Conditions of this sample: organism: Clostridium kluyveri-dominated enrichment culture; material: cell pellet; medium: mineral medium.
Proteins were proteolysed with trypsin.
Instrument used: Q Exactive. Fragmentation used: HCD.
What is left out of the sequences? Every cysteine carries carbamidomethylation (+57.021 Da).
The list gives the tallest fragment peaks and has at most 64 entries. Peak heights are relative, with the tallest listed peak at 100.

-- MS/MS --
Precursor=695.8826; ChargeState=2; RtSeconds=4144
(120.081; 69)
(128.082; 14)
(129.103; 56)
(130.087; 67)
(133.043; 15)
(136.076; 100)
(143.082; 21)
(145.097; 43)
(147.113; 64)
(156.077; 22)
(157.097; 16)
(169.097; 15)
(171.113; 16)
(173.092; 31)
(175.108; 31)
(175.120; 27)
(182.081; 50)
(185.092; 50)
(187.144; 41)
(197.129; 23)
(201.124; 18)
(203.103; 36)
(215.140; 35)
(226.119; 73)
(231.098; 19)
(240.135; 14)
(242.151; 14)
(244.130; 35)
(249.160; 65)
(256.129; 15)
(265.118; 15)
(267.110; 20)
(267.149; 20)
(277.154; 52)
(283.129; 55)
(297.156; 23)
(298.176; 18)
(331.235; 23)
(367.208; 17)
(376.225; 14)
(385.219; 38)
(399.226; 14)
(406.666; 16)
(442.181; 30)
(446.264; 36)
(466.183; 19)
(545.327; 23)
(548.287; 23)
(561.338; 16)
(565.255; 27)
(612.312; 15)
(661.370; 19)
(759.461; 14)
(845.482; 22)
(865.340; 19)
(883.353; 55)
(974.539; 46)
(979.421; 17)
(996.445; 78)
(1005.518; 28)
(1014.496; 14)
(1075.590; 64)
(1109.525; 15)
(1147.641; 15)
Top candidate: TTLTEAILYHTK - confident, 99%
Chemical formula: C63H103N15O20; Mass error: +0.2 ppm; Matched intensity: 33%; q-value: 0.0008
Peaks accounted for: 147.113 (y1) | 385.219 (y3) | 548.287 (y4) | 661.370 (y5) | 845.482 (y7) | 974.539 (y8) | 1075.590 (y9) | 203.103 (b2) | 129.103 (y1-H2O) | 130.087 (y1-NH3) | 367.208 (y3-H2O) | 185.092 (b2-H2O) | 298.176 (b3-H2O) | 399.226 (b4-H2O) | 175.108 (a2) | 136.076 (imm. Y)